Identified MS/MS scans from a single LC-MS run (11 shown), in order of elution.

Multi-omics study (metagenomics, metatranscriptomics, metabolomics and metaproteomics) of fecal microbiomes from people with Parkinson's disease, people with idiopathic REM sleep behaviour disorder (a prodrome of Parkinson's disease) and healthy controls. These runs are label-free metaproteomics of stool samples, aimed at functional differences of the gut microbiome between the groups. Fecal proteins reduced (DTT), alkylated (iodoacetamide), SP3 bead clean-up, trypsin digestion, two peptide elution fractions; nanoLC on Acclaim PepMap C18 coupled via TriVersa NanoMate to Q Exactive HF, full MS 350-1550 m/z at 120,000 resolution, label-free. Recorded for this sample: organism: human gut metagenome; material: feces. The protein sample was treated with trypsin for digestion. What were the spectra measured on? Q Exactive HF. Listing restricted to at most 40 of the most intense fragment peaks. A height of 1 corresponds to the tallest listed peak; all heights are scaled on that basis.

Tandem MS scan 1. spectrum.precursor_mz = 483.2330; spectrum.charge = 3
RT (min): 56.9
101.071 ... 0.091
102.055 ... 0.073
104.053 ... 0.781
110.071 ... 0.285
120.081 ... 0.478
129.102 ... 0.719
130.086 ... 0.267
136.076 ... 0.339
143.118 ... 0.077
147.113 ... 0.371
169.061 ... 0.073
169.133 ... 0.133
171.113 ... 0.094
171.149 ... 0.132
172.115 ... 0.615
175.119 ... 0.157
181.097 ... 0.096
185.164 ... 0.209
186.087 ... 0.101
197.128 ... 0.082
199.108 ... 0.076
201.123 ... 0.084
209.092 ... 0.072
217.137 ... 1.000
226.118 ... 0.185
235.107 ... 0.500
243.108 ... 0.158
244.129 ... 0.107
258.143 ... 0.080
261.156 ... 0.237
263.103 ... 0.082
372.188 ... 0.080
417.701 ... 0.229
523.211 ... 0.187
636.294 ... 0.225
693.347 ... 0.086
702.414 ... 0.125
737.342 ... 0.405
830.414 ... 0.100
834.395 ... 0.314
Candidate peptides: {"MIGQGMHGFVENK": "90%"}
Calculated mass: 1446.6748 Da
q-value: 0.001
Measured neutral mass: 1446.677 Da
Ions assigned:
101.071 ... 0.091 = imm. Q
102.055 ... 0.073 = imm. E
104.053 ... 0.781 = imm. M
110.071 ... 0.285 = imm. H
120.081 ... 0.478 = imm. F
129.102 ... 0.719 = y1-H2O
130.086 ... 0.267 = y1-NH3
136.076 ... 0.339 = n/a
143.118 ... 0.077 = n/a
147.113 ... 0.371 = y1
169.061 ... 0.073 = n/a
169.133 ... 0.133 = n/a
171.113 ... 0.094 = n/a
171.149 ... 0.132 = n/a
172.115 ... 0.615 = n/a
175.119 ... 0.157 = n/a
181.097 ... 0.096 = n/a
185.164 ... 0.209 = n/a
186.087 ... 0.101 = n/a
197.128 ... 0.082 = n/a
199.108 ... 0.076 = n/a
201.123 ... 0.084 = n/a
209.092 ... 0.072 = n/a
217.137 ... 1.000 = a2
226.118 ... 0.185 = n/a
235.107 ... 0.500 = n/a
243.108 ... 0.158 = int GQG
244.129 ... 0.107 = y2-NH3
258.143 ... 0.080 = n/a
261.156 ... 0.237 = y2
263.103 ... 0.082 = n/a
372.188 ... 0.080 = y3-H2O
417.701 ... 0.229 = n/a
523.211 ... 0.187 = n/a
636.294 ... 0.225 = n/a
693.347 ... 0.086 = y6
702.414 ... 0.125 = n/a
737.342 ... 0.405 = n/a
830.414 ... 0.100 = y7
834.395 ... 0.314 = n/a

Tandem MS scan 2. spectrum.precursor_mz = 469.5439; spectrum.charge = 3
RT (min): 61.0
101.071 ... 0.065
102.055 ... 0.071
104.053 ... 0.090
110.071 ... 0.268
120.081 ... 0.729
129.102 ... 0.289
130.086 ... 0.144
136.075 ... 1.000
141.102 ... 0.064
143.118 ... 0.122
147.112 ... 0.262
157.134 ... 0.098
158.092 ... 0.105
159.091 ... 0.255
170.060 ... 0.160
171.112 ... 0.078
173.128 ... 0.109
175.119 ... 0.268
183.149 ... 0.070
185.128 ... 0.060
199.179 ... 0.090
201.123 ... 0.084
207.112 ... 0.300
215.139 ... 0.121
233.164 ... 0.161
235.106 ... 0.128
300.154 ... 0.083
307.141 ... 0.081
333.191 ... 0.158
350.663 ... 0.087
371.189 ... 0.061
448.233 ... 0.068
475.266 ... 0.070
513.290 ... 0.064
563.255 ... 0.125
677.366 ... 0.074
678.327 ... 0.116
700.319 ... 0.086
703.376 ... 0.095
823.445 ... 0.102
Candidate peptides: {"IEEMGFHDC(+57.02)LR": "90%"}
Calculated mass: 1405.6119 Da
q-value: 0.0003
Measured neutral mass: 1405.610 Da
Ions assigned:
101.071 ... 0.065 = n/a
102.055 ... 0.071 = imm. E
104.053 ... 0.090 = imm. M
110.071 ... 0.268 = imm. H
120.081 ... 0.729 = imm. F
129.102 ... 0.289 = n/a
130.086 ... 0.144 = n/a
136.075 ... 1.000 = n/a
141.102 ... 0.064 = n/a
143.118 ... 0.122 = n/a
147.112 ... 0.262 = n/a
157.134 ... 0.098 = n/a
158.092 ... 0.105 = y1-NH3
159.091 ... 0.255 = n/a
170.060 ... 0.160 = n/a
171.112 ... 0.078 = n/a
173.128 ... 0.109 = n/a
175.119 ... 0.268 = y1
183.149 ... 0.070 = n/a
185.128 ... 0.060 = n/a
199.179 ... 0.090 = n/a
201.123 ... 0.084 = n/a
207.112 ... 0.300 = n/a
215.139 ... 0.121 = a2
233.164 ... 0.161 = n/a
235.106 ... 0.128 = n/a
300.154 ... 0.083 = n/a
307.141 ... 0.081 = n/a
333.191 ... 0.158 = n/a
350.663 ... 0.087 = y5(2+)
371.189 ... 0.061 = n/a
448.233 ... 0.068 = y3
475.266 ... 0.070 = n/a
513.290 ... 0.064 = n/a
563.255 ... 0.125 = y4
677.366 ... 0.074 = n/a
678.327 ... 0.116 = n/a
700.319 ... 0.086 = y5
703.376 ... 0.095 = n/a
823.445 ... 0.102 = n/a

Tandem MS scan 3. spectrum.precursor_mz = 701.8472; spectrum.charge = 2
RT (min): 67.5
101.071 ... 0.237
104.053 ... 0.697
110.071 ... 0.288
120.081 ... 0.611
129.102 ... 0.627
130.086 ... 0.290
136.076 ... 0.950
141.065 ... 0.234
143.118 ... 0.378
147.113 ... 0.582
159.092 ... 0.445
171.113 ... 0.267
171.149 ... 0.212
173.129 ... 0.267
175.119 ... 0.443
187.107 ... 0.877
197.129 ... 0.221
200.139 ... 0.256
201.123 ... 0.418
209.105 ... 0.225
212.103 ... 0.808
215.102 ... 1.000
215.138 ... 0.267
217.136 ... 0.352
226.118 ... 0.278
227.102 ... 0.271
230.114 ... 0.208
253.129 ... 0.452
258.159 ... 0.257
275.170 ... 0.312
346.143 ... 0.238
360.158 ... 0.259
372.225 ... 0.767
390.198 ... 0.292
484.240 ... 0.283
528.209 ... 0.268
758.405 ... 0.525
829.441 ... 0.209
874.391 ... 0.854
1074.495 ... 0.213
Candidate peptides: {"DVMLDAPSAIDQK": "99%"}
Calculated mass: 1401.6810 Da
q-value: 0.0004
Measured neutral mass: 1401.680 Da
Ions assigned:
101.071 ... 0.237 = imm. Q
104.053 ... 0.697 = imm. M
110.071 ... 0.288 = n/a
120.081 ... 0.611 = n/a
129.102 ... 0.627 = y1-H2O
130.086 ... 0.290 = y1-NH3
136.076 ... 0.950 = n/a
141.065 ... 0.234 = n/a
143.118 ... 0.378 = n/a
147.113 ... 0.582 = y1
159.092 ... 0.445 = n/a
171.113 ... 0.267 = n/a
171.149 ... 0.212 = n/a
173.129 ... 0.267 = n/a
175.119 ... 0.443 = n/a
187.107 ... 0.877 = a2
197.129 ... 0.221 = n/a
200.139 ... 0.256 = n/a
201.123 ... 0.418 = n/a
209.105 ... 0.225 = n/a
212.103 ... 0.808 = n/a
215.102 ... 1.000 = b2
215.138 ... 0.267 = n/a
217.136 ... 0.352 = n/a
226.118 ... 0.278 = n/a
227.102 ... 0.271 = n/a
230.114 ... 0.208 = n/a
253.129 ... 0.452 = n/a
258.159 ... 0.257 = n/a
275.170 ... 0.312 = y2
346.143 ... 0.238 = b3
360.158 ... 0.259 = int MLD
372.225 ... 0.767 = n/a
390.198 ... 0.292 = y3
484.240 ... 0.283 = int PSAID
528.209 ... 0.268 = n/a
758.405 ... 0.525 = y7
829.441 ... 0.209 = y8
874.391 ... 0.854 = n/a
1074.495 ... 0.213 = n/a

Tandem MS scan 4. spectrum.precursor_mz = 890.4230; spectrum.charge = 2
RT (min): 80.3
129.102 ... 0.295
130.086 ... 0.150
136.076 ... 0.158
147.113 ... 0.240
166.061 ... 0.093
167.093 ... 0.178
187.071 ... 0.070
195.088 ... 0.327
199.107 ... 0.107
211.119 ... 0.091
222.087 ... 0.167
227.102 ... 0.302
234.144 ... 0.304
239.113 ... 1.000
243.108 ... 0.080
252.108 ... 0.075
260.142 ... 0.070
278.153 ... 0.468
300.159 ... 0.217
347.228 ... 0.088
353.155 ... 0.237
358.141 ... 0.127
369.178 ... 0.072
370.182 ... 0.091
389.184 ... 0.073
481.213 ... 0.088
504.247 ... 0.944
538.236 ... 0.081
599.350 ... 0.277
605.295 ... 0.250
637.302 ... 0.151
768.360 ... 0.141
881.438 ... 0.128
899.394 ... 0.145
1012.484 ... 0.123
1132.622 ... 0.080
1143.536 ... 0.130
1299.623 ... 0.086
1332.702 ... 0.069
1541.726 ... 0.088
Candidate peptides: {"THNQGVFDIYTPEMK": "99%"}
Calculated mass: 1778.8298 Da
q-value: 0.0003
Measured neutral mass: 1778.831 Da
Ions assigned:
129.102 ... 0.295 = y1-H2O
130.086 ... 0.150 = y1-NH3
136.076 ... 0.158 = imm. Y
147.113 ... 0.240 = y1
166.061 ... 0.093 = n/a
167.093 ... 0.178 = n/a
187.071 ... 0.070 = n/a
195.088 ... 0.327 = n/a
199.107 ... 0.107 = int TP
211.119 ... 0.091 = a2
222.087 ... 0.167 = n/a
227.102 ... 0.302 = int PE
234.144 ... 0.304 = n/a
239.113 ... 1.000 = b2
243.108 ... 0.080 = int NQ
252.108 ... 0.075 = int HN
260.142 ... 0.070 = y2-H2O
278.153 ... 0.468 = y2
300.159 ... 0.217 = n/a
347.228 ... 0.088 = n/a
353.155 ... 0.237 = b3
358.141 ... 0.127 = int PEM
369.178 ... 0.072 = n/a
370.182 ... 0.091 = n/a
389.184 ... 0.073 = y3-H2O
481.213 ... 0.088 = b4
504.247 ... 0.944 = y4
538.236 ... 0.081 = b5
599.350 ... 0.277 = n/a
605.295 ... 0.250 = y5
637.302 ... 0.151 = b6
768.360 ... 0.141 = y6
881.438 ... 0.128 = y7
899.394 ... 0.145 = b8
1012.484 ... 0.123 = b9
1132.622 ... 0.080 = n/a
1143.536 ... 0.130 = y9
1299.623 ... 0.086 = y11
1332.702 ... 0.069 = n/a
1541.726 ... 0.088 = y13

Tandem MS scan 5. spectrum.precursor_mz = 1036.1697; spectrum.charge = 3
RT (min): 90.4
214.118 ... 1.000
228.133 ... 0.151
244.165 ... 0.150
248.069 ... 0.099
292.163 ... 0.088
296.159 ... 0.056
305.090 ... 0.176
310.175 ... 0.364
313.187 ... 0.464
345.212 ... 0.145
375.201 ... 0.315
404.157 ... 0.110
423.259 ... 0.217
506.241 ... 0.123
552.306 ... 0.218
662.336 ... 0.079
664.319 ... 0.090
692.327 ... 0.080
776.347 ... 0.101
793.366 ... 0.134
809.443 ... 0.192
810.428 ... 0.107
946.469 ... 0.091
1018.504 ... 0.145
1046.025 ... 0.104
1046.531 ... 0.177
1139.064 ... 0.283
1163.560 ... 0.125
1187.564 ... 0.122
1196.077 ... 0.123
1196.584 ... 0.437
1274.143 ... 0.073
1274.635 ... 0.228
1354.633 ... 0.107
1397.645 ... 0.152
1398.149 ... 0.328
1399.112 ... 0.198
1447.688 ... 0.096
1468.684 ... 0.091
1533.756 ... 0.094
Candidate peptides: {"NVVSC(+57.02)GVNGETVELDRPINEDASVELYK": "90%"}
Calculated mass: 3105.4925 Da
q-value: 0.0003
Measured neutral mass: 3105.487 Da
Ions assigned:
214.118 ... 1.000 = b2
228.133 ... 0.151 = int IN
244.165 ... 0.150 = n/a
248.069 ... 0.099 = int SC(+57.02)
292.163 ... 0.088 = y2-H2O
296.159 ... 0.056 = b3-NH3
305.090 ... 0.176 = int SC(+57.02)G
310.175 ... 0.364 = y2
313.187 ... 0.464 = b3
345.212 ... 0.145 = n/a
375.201 ... 0.315 = n/a
404.157 ... 0.110 = int VSC(+57.02)G
423.259 ... 0.217 = y3
506.241 ... 0.123 = n/a
552.306 ... 0.218 = y4
662.336 ... 0.079 = n/a
664.319 ... 0.090 = n/a
692.327 ... 0.080 = n/a
776.347 ... 0.101 = n/a
793.366 ... 0.134 = n/a
809.443 ... 0.192 = y7
810.428 ... 0.107 = n/a
946.469 ... 0.091 = n/a
1018.504 ... 0.145 = b19-H2O(2+)
1046.025 ... 0.104 = y18(2+)
1046.531 ... 0.177 = y18(2+) M+1
1139.064 ... 0.283 = y20(2+)
1163.560 ... 0.125 = n/a
1187.564 ... 0.122 = y21-NH3(2+)
1196.077 ... 0.123 = y21(2+)
1196.584 ... 0.437 = n/a
1274.143 ... 0.073 = y23(2+)
1274.635 ... 0.228 = n/a
1354.633 ... 0.107 = n/a
1397.645 ... 0.152 = y25(2+)
1398.149 ... 0.328 = y25(2+) M+1
1399.112 ... 0.198 = n/a
1447.688 ... 0.096 = n/a
1468.684 ... 0.091 = n/a
1533.756 ... 0.094 = n/a

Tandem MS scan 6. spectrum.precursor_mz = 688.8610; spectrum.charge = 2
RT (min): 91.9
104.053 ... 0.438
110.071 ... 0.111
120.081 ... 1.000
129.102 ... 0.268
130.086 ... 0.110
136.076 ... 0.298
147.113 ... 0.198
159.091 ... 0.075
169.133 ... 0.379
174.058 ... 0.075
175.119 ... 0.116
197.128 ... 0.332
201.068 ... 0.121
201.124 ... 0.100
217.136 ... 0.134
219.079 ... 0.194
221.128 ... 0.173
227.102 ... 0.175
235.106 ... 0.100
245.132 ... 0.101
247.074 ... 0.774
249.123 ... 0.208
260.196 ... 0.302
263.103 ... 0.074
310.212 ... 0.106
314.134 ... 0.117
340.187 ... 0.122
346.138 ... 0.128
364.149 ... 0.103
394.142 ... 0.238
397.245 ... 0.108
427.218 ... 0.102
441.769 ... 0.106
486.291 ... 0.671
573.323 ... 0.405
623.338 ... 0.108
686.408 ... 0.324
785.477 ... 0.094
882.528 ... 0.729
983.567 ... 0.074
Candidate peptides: {"MDFTPVISPELK": "99%"}
Calculated mass: 1375.7057 Da
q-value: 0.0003
Measured neutral mass: 1375.707 Da
Ions assigned:
104.053 ... 0.438 = imm. M
110.071 ... 0.111 = n/a
120.081 ... 1.000 = imm. F
129.102 ... 0.268 = y1-H2O
130.086 ... 0.110 = y1-NH3
136.076 ... 0.298 = n/a
147.113 ... 0.198 = y1
159.091 ... 0.075 = n/a
169.133 ... 0.379 = int PV-CO
174.058 ... 0.075 = n/a
175.119 ... 0.116 = n/a
197.128 ... 0.332 = int PV
201.068 ... 0.121 = n/a
201.124 ... 0.100 = int IS
217.136 ... 0.134 = n/a
219.079 ... 0.194 = a2
221.128 ... 0.173 = int FT-CO
227.102 ... 0.175 = int PE
235.106 ... 0.100 = int DF-CO
245.132 ... 0.101 = n/a
247.074 ... 0.774 = b2
249.123 ... 0.208 = int FT
260.196 ... 0.302 = y2
263.103 ... 0.074 = int DF
310.212 ... 0.106 = int PVI
314.134 ... 0.117 = int SPE
340.187 ... 0.122 = int PEL
346.138 ... 0.128 = int DFT-H2O
364.149 ... 0.103 = int DFT
394.142 ... 0.238 = b3
397.245 ... 0.108 = int PVIS
427.218 ... 0.102 = int ISPE
441.769 ... 0.106 = y8(2+)
486.291 ... 0.671 = y4
573.323 ... 0.405 = y5
623.338 ... 0.108 = y11(2+)
686.408 ... 0.324 = y6
785.477 ... 0.094 = y7
882.528 ... 0.729 = y8
983.567 ... 0.074 = y9

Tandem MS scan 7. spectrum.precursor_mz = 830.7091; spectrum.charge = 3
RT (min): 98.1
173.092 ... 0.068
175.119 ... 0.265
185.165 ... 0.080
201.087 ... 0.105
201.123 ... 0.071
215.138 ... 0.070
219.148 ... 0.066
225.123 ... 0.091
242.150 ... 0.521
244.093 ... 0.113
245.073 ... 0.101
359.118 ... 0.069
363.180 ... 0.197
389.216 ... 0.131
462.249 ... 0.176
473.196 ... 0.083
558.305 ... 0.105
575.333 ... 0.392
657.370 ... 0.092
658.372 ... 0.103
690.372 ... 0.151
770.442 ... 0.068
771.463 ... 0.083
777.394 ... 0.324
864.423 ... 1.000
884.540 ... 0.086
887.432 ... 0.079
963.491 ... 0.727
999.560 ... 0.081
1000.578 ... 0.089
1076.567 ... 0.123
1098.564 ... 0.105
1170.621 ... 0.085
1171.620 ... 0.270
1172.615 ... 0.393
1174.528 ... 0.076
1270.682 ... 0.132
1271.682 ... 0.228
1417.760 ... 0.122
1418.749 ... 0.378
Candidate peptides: {"AASNESFGYNEDEIVSSDIVGMR": "99%"}
Calculated mass: 2489.1016 Da
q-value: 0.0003
Measured neutral mass: 2489.105 Da
Ions assigned:
173.092 ... 0.068 = n/a
175.119 ... 0.265 = y1
185.165 ... 0.080 = n/a
201.087 ... 0.105 = n/a
201.123 ... 0.071 = n/a
215.138 ... 0.070 = n/a
219.148 ... 0.066 = n/a
225.123 ... 0.091 = n/a
242.150 ... 0.521 = n/a
244.093 ... 0.113 = int NE
245.073 ... 0.101 = n/a
359.118 ... 0.069 = int NED
363.180 ... 0.197 = y3
389.216 ... 0.131 = n/a
462.249 ... 0.176 = y4
473.196 ... 0.083 = b5
558.305 ... 0.105 = y5-NH3
575.333 ... 0.392 = y5
657.370 ... 0.092 = n/a
658.372 ... 0.103 = n/a
690.372 ... 0.151 = n/a
770.442 ... 0.068 = n/a
771.463 ... 0.083 = n/a
777.394 ... 0.324 = y7
864.423 ... 1.000 = y8
884.540 ... 0.086 = n/a
887.432 ... 0.079 = n/a
963.491 ... 0.727 = y9
999.560 ... 0.081 = n/a
1000.578 ... 0.089 = n/a
1076.567 ... 0.123 = y10
1098.564 ... 0.105 = n/a
1170.621 ... 0.085 = n/a
1171.620 ... 0.270 = n/a
1172.615 ... 0.393 = n/a
1174.528 ... 0.076 = y21(2+)
1270.682 ... 0.132 = n/a
1271.682 ... 0.228 = n/a
1417.760 ... 0.122 = n/a
1418.749 ... 0.378 = n/a

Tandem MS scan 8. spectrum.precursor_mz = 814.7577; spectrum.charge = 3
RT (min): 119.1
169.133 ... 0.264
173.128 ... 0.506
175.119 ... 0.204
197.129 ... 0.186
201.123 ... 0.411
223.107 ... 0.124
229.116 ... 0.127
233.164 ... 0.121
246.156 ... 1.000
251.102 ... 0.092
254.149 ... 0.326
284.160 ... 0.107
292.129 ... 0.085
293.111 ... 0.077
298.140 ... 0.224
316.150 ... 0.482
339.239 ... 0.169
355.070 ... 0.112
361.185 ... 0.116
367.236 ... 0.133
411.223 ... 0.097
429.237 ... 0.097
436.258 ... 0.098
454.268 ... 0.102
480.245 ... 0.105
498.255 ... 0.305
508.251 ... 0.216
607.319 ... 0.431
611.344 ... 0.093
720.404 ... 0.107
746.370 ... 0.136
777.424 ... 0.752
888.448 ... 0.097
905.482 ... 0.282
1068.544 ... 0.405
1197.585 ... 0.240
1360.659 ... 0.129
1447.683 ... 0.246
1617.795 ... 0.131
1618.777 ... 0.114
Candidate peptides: {"TVDLSIPVGLSYEYQGIVFDAR": "85%", "TVDLSIPVGLSYEYQGLVFDAR": "15%"}
These differ only by I and L, which have the same mass.
Calculated mass: 2441.2478 Da
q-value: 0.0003
Measured neutral mass: 2441.251 Da
Ions assigned (first sequence):
169.133 ... 0.264 = int PV-CO
173.128 ... 0.506 = a2
175.119 ... 0.204 = y1
197.129 ... 0.186 = int PV
201.123 ... 0.411 = b2
223.107 ... 0.124 = int SY-CO
229.116 ... 0.127 = int DL
233.164 ... 0.121 = n/a
246.156 ... 1.000 = y2
251.102 ... 0.092 = int SY
254.149 ... 0.326 = int PVG
284.160 ... 0.107 = n/a
292.129 ... 0.085 = int YQ
293.111 ... 0.077 = int YE
298.140 ... 0.224 = b3-H2O
316.150 ... 0.482 = b3
339.239 ... 0.169 = n/a
355.070 ... 0.112 = n/a
361.185 ... 0.116 = y3
367.236 ... 0.133 = int IPVG
411.223 ... 0.097 = b4-H2O
429.237 ... 0.097 = b4
436.258 ... 0.098 = n/a
454.268 ... 0.102 = int PVGLS
480.245 ... 0.105 = n/a
498.255 ... 0.305 = b5-H2O
508.251 ... 0.216 = y4
607.319 ... 0.431 = y5
611.344 ... 0.093 = b6-H2O
720.404 ... 0.107 = y6
746.370 ... 0.136 = n/a
777.424 ... 0.752 = y7
888.448 ... 0.097 = y8-NH3
905.482 ... 0.282 = y8
1068.544 ... 0.405 = y9
1197.585 ... 0.240 = y10
1360.659 ... 0.129 = y11
1447.683 ... 0.246 = y12
1617.795 ... 0.131 = y14
1618.777 ... 0.114 = n/a

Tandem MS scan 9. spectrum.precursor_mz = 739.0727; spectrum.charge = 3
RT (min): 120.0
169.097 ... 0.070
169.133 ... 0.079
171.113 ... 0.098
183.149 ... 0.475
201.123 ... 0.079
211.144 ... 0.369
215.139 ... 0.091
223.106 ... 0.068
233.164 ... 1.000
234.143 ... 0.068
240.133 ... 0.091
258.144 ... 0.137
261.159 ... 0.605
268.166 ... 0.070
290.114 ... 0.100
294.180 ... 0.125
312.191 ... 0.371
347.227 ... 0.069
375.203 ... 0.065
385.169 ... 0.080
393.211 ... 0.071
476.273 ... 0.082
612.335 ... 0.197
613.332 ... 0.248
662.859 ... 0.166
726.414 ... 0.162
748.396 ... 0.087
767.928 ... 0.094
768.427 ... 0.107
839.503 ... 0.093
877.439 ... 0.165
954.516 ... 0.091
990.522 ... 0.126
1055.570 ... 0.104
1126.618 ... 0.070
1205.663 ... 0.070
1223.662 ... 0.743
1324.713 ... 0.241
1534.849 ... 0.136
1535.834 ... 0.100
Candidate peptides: {"LFLGSYPITPATDILHELSK": "99%"}
Calculated mass: 2214.1936 Da
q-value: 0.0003
Measured neutral mass: 2214.196 Da
Ions assigned:
169.097 ... 0.070 = int PA
169.133 ... 0.079 = n/a
171.113 ... 0.098 = int LG
183.149 ... 0.475 = int PI-CO
201.123 ... 0.079 = int LS
211.144 ... 0.369 = int PI
215.139 ... 0.091 = int IT
223.106 ... 0.068 = n/a
233.164 ... 1.000 = a2
234.143 ... 0.068 = y2
240.133 ... 0.091 = int LGS-H2O
258.144 ... 0.137 = int LGS
261.159 ... 0.605 = b2
268.166 ... 0.070 = n/a
290.114 ... 0.100 = n/a
294.180 ... 0.125 = int PIT-H2O
312.191 ... 0.371 = int PIT
347.227 ... 0.069 = y3
375.203 ... 0.065 = n/a
385.169 ... 0.080 = int PATD
393.211 ... 0.071 = n/a
476.273 ... 0.082 = y4
612.335 ... 0.197 = y11(2+)
613.332 ... 0.248 = y5
662.859 ... 0.166 = y12(2+)
726.414 ... 0.162 = y6
748.396 ... 0.087 = n/a
767.928 ... 0.094 = y14(2+)
768.427 ... 0.107 = y14(2+) M+1
839.503 ... 0.093 = y7
877.439 ... 0.165 = n/a
954.516 ... 0.091 = y8
990.522 ... 0.126 = n/a
1055.570 ... 0.104 = y9
1126.618 ... 0.070 = y10
1205.663 ... 0.070 = y11-H2O
1223.662 ... 0.743 = y11
1324.713 ... 0.241 = y12
1534.849 ... 0.136 = y14
1535.834 ... 0.100 = n/a

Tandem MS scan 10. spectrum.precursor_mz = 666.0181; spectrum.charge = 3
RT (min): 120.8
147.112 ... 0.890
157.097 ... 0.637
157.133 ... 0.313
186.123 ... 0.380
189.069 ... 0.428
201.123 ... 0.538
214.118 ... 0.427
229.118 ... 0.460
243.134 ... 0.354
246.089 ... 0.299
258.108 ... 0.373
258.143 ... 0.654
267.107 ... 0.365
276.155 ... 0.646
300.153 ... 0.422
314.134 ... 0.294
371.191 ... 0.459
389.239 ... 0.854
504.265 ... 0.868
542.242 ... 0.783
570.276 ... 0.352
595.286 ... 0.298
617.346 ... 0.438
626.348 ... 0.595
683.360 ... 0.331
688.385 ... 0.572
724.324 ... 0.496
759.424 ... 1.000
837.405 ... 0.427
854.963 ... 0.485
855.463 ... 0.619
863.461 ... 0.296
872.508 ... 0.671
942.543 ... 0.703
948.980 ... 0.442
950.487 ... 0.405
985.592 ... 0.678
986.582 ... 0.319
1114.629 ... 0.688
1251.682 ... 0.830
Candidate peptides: {"VGMGAESIHELLAAIDLEK": "99%"}
Calculated mass: 1995.0347 Da
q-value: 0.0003
Measured neutral mass: 1995.032 Da
Ions assigned:
147.112 ... 0.890 = y1
157.097 ... 0.637 = b2
157.133 ... 0.313 = n/a
186.123 ... 0.380 = n/a
189.069 ... 0.428 = int GM
201.123 ... 0.538 = int SI
214.118 ... 0.427 = n/a
229.118 ... 0.460 = int ID
243.134 ... 0.354 = int EL
246.089 ... 0.299 = int GMG
258.108 ... 0.373 = int GAE
258.143 ... 0.654 = y2-H2O
267.107 ... 0.365 = int HE
276.155 ... 0.646 = y2
300.153 ... 0.422 = int AID
314.134 ... 0.294 = n/a
371.191 ... 0.459 = int AAID
389.239 ... 0.854 = y3
504.265 ... 0.868 = y4
542.242 ... 0.783 = n/a
570.276 ... 0.352 = n/a
595.286 ... 0.298 = n/a
617.346 ... 0.438 = y5
626.348 ... 0.595 = y11(2+)
683.360 ... 0.331 = n/a
688.385 ... 0.572 = y6
724.324 ... 0.496 = n/a
759.424 ... 1.000 = y7
837.405 ... 0.427 = n/a
854.963 ... 0.485 = y16(2+)
855.463 ... 0.619 = y16(2+) M+1
863.461 ... 0.296 = n/a
872.508 ... 0.671 = y8
942.543 ... 0.703 = n/a
948.980 ... 0.442 = y18(2+)
950.487 ... 0.405 = n/a
985.592 ... 0.678 = y9
986.582 ... 0.319 = n/a
1114.629 ... 0.688 = y10
1251.682 ... 0.830 = y11

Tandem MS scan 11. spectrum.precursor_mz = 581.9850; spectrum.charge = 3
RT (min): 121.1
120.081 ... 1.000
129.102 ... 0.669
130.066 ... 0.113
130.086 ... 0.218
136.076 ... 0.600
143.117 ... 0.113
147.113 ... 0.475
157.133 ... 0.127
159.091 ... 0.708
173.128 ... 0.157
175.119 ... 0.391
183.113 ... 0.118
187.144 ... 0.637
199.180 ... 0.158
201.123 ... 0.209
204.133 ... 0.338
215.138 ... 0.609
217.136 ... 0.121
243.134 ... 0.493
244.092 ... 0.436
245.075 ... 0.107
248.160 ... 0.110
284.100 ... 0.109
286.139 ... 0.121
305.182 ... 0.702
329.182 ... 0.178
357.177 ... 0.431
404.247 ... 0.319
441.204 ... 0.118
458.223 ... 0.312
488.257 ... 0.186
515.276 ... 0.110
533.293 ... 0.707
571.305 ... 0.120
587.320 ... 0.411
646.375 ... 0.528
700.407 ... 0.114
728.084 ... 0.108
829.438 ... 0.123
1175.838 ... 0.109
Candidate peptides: {"TLNELIEDGLIEVTGK": "99%"}
Calculated mass: 1742.9302 Da
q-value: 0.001
Measured neutral mass: 1742.933 Da
Ions assigned:
120.081 ... 1.000 = n/a
129.102 ... 0.669 = y1-H2O
130.066 ... 0.113 = n/a
130.086 ... 0.218 = y1-NH3
136.076 ... 0.600 = n/a
143.117 ... 0.113 = n/a
147.113 ... 0.475 = y1
157.133 ... 0.127 = n/a
159.091 ... 0.708 = n/a
173.128 ... 0.157 = int VT-CO
175.119 ... 0.391 = n/a
183.113 ... 0.118 = int VT-H2O
187.144 ... 0.637 = a2
199.180 ... 0.158 = n/a
201.123 ... 0.209 = int VT
204.133 ... 0.338 = y2
215.138 ... 0.609 = b2
217.136 ... 0.121 = n/a
243.134 ... 0.493 = int EL
244.092 ... 0.436 = int NE
245.075 ... 0.107 = int ED
248.160 ... 0.110 = n/a
284.100 ... 0.109 = n/a
286.139 ... 0.121 = int DGL
305.182 ... 0.702 = y3
329.182 ... 0.178 = b3
357.177 ... 0.431 = int LNE
404.247 ... 0.319 = y4
441.204 ... 0.118 = b4-NH3
458.223 ... 0.312 = b4
488.257 ... 0.186 = n/a
515.276 ... 0.110 = y5-H2O
533.293 ... 0.707 = y5
571.305 ... 0.120 = b5
587.320 ... 0.411 = y11(2+)
646.375 ... 0.528 = y6
700.407 ... 0.114 = n/a
728.084 ... 0.108 = n/a
829.438 ... 0.123 = n/a
1175.838 ... 0.109 = n/a